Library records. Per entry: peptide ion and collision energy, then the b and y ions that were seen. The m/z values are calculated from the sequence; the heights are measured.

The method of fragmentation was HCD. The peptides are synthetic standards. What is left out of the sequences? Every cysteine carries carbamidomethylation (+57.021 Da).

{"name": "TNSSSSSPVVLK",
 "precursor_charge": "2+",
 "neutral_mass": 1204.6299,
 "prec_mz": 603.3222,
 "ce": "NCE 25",
 "peak_list": [[147.113, 0.10, "y1+"], [216.098, 0.74, "b2+"], [260.197, 0.17, "y2+"], [303.130, 0.22, "b3+"], [359.265, 0.08, "y3+"], [390.162, 0.05, "b4+"], [477.194, 0.03, "b5+"], [495.777, 0.03, "y10++"], [552.798, 0.05, "y11++"], [555.386, 0.17, "y5+"], [642.419, 0.20, "y6+"], [729.451, 0.40, "y7+"], [816.483, 0.69, "y8+"], [847.379, 0.02, "b9+"], [903.515, 0.51, "y9+"], [946.448, 0.03, "b10+"], [990.547, 1.00, "y10+"], [1059.532, 0.01, "b11+"], [1104.589, 0.01, "y11+"]]}

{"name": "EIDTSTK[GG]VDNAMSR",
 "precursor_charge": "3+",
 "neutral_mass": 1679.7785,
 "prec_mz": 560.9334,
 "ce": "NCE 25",
 "peak_list": [[175.119, 0.05, "y1+"], [232.618, 0.01, "y4++"], [243.134, 0.15, "b2+"], [262.151, 0.21, "y2+"], [289.639, 0.04, "y5++"], [347.153, 0.04, "y6++"], [358.161, 0.02, "b3+"], [393.191, 0.50, "y3+"], [396.687, 0.06, "y7++"], [445.217, 0.01, "b7++"], [459.209, 0.03, "b4+"], [464.229, 0.38, "y4+"], [517.756, 0.28, "y8++"], [552.264, 0.03, "b9++"], [568.280, 0.42, "y9++"], [578.271, 0.54, "y5+"], [609.286, 0.02, "b10++"], [611.796, 0.52, "y10++"], [644.804, 0.04, "b11++"], [647.288, 0.08, "b6+"], [662.320, 0.30, "y11++"], [693.298, 1.00, "y6+"], [710.325, 0.01, "b12++"], [719.833, 0.90, "y12++"], [776.375, 0.05, "y13++"], [792.367, 0.45, "y7+"], [889.426, 0.02, "b7+"], [1034.505, 0.07, "y8+"], [1135.552, 0.02, "y9+"], [1222.584, 0.01, "y10+"]]}

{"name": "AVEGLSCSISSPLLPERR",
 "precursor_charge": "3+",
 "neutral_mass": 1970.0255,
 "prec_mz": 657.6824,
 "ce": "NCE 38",
 "peak_list": [[166.114, 0.05, "y2++"], [171.113, 0.85, "b2+"], [175.119, 0.90, "y1+"], [279.161, 0.05, "y4++"], [300.155, 0.16, "b3+"], [331.220, 0.39, "y2+"], [335.703, 0.05, "y5++"], [357.177, 0.15, "b4+"], [440.772, 0.19, "y7++"], [484.288, 0.15, "y8++"], [527.804, 0.30, "y9++"], [557.315, 0.29, "y4+"], [584.346, 0.19, "y10++"], [627.862, 0.42, "y11++"], [670.399, 0.06, "y5+"], [751.393, 1.00, "y13++"], [783.484, 0.03, "y6+"], [807.935, 0.16, "y14++"], [836.446, 0.76, "y15++"], [880.536, 0.17, "y7+"], [900.967, 0.80, "y16++"], [967.568, 0.05, "y8+"], [1054.600, 0.14, "y9+"], [1254.716, 0.03, "y11+"]]}

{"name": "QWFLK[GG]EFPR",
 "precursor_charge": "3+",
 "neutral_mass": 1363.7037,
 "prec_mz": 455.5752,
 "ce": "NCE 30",
 "peak_list": [[136.589, 0.03, "y2++"], [175.119, 0.19, "y1+"], [210.124, 0.01, "y3++"], [272.172, 0.59, "y2+"], [395.714, 0.21, "y5++"], [419.240, 0.61, "y3+"], [452.256, 0.11, "y6++"], [462.214, 0.12, "b3+"], [525.790, 0.03, "y7++"], [548.283, 1.00, "y4+"], [790.421, 0.17, "y5+"], [903.505, 0.05, "y6+"]]}

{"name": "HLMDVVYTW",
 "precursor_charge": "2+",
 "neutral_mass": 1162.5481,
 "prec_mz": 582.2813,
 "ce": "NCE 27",
 "peak_list": [[205.097, 0.96, "y1+"], [251.150, 0.16, "b2+"], [306.145, 0.85, "y2+"], [348.181, 0.02, "b6++"], [382.191, 0.03, "b3+"], [429.713, 0.03, "b7++"], [469.208, 0.07, "y3+"], [480.236, 0.10, "b8++"], [497.218, 0.11, "b4+"], [596.286, 0.41, "b5+"], [695.354, 1.00, "b6+"], [858.418, 0.71, "b7+"], [959.466, 0.42, "b8+"]]}

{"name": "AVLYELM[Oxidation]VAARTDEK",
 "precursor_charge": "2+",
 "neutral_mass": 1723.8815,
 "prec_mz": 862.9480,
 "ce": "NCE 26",
 "peak_list": [[147.113, 0.25, "y1+"], [171.113, 0.27, "b2+"], [276.155, 0.77, "y2+"], [284.197, 0.53, "b3+"], [391.182, 0.06, "y3+"], [447.260, 0.17, "b4+"], [492.230, 0.17, "y4+"], [575.300, 0.07, "y10++"], [576.303, 0.28, "b5+"], [639.822, 0.15, "y11++"], [648.331, 0.24, "y5+"], [719.368, 0.37, "y6+"], [721.353, 0.78, "y12++"], [777.895, 1.00, "y13++"], [789.895, 0.07, "b14++"], [790.405, 0.50, "y7+"], [827.429, 0.08, "y14++"], [836.422, 0.15, "b7+"], [889.474, 0.40, "y8+"], [935.491, 0.17, "b8+"], [1036.509, 0.40, "y9+"], [1149.593, 0.42, "y10+"], [1233.666, 0.10, "b11+"], [1278.636, 0.47, "y11+"], [1441.699, 0.18, "y12+"], [1449.741, 0.44, "b13+"], [1578.783, 0.13, "b14+"]]}

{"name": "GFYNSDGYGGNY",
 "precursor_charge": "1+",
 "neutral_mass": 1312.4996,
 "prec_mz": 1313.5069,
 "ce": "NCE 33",
 "peak_list": [[182.081, 0.31, "y1+"], [205.097, 0.92, "b2+"], [296.124, 0.98, "y2+"], [353.146, 0.27, "y3+"], [368.160, 1.00, "b3+"], [410.167, 0.76, "y4+"], [482.203, 0.54, "b4+"], [569.235, 0.59, "b5+"], [573.230, 0.46, "y5+"], [630.252, 0.49, "y6+"], [684.262, 0.19, "b6+"], [741.284, 0.44, "b7+"], [745.279, 0.36, "y7+"], [832.311, 0.19, "y8+"], [904.347, 0.20, "b8+"], [946.354, 0.12, "y9+"]]}

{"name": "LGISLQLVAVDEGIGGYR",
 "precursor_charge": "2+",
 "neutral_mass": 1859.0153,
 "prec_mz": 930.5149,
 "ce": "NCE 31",
 "peak_list": [[171.113, 0.06, "b2+"], [175.119, 0.21, "y1+"], [284.197, 0.06, "b3+"], [371.229, 0.17, "b4+"], [452.225, 0.12, "y4+"], [612.372, 0.10, "b6+"], [622.331, 0.15, "y6+"], [725.456, 0.05, "b7+"], [751.373, 0.44, "y7+"], [866.400, 0.32, "y8+"], [965.469, 0.30, "y9+"], [1036.506, 1.00, "y10+"], [1135.574, 0.86, "y11+"], [1248.658, 0.74, "y12+"], [1376.717, 0.50, "y13+"], [1489.801, 0.15, "y14+"], [1576.833, 0.11, "y15+"]]}

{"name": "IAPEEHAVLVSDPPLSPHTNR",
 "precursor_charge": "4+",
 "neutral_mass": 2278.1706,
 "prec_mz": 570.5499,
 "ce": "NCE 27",
 "peak_list": [[185.128, 0.13, "b2+"], [312.664, 0.03, "y5++"], [340.186, 0.05, "y9+++"], [356.180, 0.01, "y6++"], [424.219, 0.02, "b8++"], [461.249, 0.04, "y8++"], [478.256, 0.02, "y13+++"], [509.775, 1.00, "y9++"], [567.289, 0.04, "y10++"], [610.805, 0.07, "y11++"], [624.321, 0.06, "y5+"], [660.339, 0.04, "y12++"], [699.024, 0.14, "y19+++"], [711.353, 0.04, "y6+"], [716.881, 0.02, "y13++"], [722.703, 0.02, "y20+++"], [824.437, 0.02, "y7+"], [847.431, 0.02, "b8+"], [921.490, 0.05, "y8+"], [960.515, 0.02, "b9+"], [1018.543, 0.04, "y9+"]]}

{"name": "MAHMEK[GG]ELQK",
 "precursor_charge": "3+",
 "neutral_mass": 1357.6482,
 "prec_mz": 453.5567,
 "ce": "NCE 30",
 "peak_list": [[147.113, 1.00, "y1+"], [275.171, 0.42, "y2+"], [340.144, 0.75, "b3+"], [388.255, 0.47, "y3+"], [471.184, 0.21, "b4+"], [517.298, 0.92, "y4+"], [578.793, 0.34, "y8++"], [600.227, 0.36, "b5+"], [614.311, 0.93, "y9++"], [888.479, 0.12, "y6+"], [1019.519, 0.19, "y7+"]]}